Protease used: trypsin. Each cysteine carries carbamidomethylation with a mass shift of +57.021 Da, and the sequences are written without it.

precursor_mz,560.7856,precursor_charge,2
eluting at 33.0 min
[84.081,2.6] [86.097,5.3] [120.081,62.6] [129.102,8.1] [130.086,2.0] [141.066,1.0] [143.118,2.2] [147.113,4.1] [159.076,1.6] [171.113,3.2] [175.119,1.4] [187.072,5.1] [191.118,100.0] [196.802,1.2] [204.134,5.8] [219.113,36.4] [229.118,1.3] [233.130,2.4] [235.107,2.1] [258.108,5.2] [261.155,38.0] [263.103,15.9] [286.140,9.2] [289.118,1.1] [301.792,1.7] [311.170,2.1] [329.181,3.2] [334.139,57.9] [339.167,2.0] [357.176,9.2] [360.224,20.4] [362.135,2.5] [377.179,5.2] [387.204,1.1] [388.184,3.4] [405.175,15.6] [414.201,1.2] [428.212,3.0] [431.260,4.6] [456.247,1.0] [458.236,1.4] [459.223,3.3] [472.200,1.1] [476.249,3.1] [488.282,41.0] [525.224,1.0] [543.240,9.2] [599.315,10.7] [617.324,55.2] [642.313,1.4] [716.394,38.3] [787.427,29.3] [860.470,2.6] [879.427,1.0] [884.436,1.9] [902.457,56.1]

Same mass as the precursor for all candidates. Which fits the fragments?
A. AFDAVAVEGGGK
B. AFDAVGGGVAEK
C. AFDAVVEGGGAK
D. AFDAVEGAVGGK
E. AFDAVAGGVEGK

D, peptide AFDAVEGAVGGK. b and y ions matched in the spectrum: 10 for A, 8 for B, 8 for C, 13 for D and 9 for E.

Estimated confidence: high, 99%
Matched peaks: {"y1": 147.113, "y2": 204.134, "y3": 261.155, "y4": 360.224, "y5": 431.260, "y6": 488.282, "y7": 617.324, "y8": 716.394, "y9": 787.427, "y10": 902.457, "b2": 219.113, "b3": 334.139, "b4": 405.175, "y1-H2O": 129.102, "y1-NH3": 130.086, "y7-H2O": 599.315, "a2": 191.118, "a4": 377.179, "int AV-CO": 143.118, "int DA-CO": 159.076, "int AV": 171.113, "int DA": 187.072, "int VE": 229.118, "int FD-CO": 235.107, "int EGA": 258.108, "int FD": 263.103, "int DAV": 286.140, "int AVEG": 357.176, "Imm-K-NH3": 84.081, "Imm-F": 120.081}